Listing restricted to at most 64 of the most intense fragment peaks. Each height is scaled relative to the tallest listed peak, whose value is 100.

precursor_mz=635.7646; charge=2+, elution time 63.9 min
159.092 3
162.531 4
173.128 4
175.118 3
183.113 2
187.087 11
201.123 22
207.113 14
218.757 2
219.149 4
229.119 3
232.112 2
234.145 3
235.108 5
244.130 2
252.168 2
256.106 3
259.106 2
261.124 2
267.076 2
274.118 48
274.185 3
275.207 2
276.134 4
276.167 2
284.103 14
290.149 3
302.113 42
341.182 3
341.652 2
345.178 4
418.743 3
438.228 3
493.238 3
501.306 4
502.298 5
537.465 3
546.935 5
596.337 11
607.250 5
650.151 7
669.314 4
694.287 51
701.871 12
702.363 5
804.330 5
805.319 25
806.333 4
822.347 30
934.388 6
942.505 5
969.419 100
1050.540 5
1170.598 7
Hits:
#1 DWFQSDEESK: 99%
Calculated mass: 1269.5150 Da | Precursor mass error: -0.2 ppm | Matched intensity: 62% | Bonds covered: 4 of 9 | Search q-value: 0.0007 | Source protein: Pre-B-cell leukemia transcription factor-interacting protein 1-like isoform X1 (LOC113116468, A0A6P6R5V5) | Residues: 176-185 | Neutral mass: 1269.515 Da
Ion assignments: 234.145 (y2), 694.287 (y6), 822.347 (y7), 969.419 (y8), 302.113 (b2), 345.178 (y3-H2O), 804.330 (y7-H2O), 805.319 (y7-NH3), 284.103 (b2-H2O), 274.118 (a2), 276.134 (internal FQ), 159.092 (immonium W)

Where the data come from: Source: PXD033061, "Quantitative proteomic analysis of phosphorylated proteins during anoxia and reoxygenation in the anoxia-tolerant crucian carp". Biological source: Carassius carassius. Sample details: material: brain; extract: phosphopeptides (TiO2 enrichment). Digestion protease: trypsin. Measured on Q Exactive.